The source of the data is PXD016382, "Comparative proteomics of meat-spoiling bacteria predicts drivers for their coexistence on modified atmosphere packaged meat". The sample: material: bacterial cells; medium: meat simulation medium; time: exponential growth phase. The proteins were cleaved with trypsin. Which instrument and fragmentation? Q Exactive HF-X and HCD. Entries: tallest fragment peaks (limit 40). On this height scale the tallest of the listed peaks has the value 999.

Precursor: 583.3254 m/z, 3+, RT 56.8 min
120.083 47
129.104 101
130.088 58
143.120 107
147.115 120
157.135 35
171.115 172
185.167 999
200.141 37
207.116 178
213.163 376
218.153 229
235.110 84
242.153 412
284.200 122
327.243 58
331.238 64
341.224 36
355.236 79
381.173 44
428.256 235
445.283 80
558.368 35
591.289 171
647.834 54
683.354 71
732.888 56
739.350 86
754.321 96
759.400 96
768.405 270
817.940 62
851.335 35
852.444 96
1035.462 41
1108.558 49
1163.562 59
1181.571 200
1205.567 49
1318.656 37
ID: LVAVALPQGDMALNIAK with an aluminium ion in place of three protons (+23.958 Da); the site is not settled [0.90]
Neutral mass: 1746.954 Da
Fragment ions: 129.104 = y1-H2O, 130.088 = y1-NH3, 143.120 = VA-CO internal, 147.115 = y1, 171.115 = VA internal, 185.167 = a2, 200.141 = y2-H2O, 213.163 = b2, 218.153 = y2, 242.153 = AVA internal, 284.200 = b3, 331.238 = y3, 341.224 = LNI internal, 355.236 = AVAL internal, 428.256 = y4-NH3, 445.283 = y4, 558.368 = y5, 591.289 = y11²⁺, 647.834 = y12²⁺, 683.354 = y13²⁺, 732.888 = y14²⁺, 759.400 = y15-H2O²⁺, 768.405 = y15²⁺, 817.940 = y16²⁺, 1163.562 = y11-H2O, 1181.571 = y11